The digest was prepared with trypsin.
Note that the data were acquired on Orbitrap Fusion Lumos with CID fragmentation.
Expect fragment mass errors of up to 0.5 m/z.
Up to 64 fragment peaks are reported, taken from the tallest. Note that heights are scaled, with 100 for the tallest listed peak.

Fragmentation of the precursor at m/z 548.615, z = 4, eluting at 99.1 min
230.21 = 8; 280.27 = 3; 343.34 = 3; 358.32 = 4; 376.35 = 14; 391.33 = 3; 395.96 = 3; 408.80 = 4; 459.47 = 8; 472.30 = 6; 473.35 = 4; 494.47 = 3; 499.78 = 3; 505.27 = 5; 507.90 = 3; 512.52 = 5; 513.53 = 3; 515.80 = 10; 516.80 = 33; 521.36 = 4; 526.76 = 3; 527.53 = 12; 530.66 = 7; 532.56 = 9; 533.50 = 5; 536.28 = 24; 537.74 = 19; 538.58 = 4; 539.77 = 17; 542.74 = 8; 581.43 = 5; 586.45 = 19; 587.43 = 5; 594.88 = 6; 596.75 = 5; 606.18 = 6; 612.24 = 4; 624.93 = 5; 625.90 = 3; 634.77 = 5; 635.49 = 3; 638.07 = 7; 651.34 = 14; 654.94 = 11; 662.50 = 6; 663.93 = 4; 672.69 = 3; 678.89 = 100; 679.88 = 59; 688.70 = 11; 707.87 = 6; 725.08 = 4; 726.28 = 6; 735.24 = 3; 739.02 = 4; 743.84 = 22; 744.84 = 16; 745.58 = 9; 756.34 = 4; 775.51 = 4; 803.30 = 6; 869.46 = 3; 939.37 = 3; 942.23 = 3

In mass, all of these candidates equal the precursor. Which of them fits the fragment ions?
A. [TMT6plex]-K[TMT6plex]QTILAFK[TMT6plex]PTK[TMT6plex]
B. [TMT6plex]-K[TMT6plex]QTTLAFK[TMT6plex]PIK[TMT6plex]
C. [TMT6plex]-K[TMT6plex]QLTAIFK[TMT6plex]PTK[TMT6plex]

B; [TMT6plex]-K[TMT6plex]QTTLAFK[TMT6plex]PIK[TMT6plex]. The counts of b and y ions that match are 11 for A, 15 for B and 8 for C.

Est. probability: 99%
Labelled peaks: y1 = 376.35 | y3 = 586.45 | y6²⁺ = 581.43 | y7²⁺ = 638.07 | y8²⁺ = 688.70 | y9²⁺ = 739.02 | b5²⁺ = 515.80 | b7²⁺ = 624.93 | b8³⁺ = 536.28 | b4²⁺ or y8³⁺ = 459.47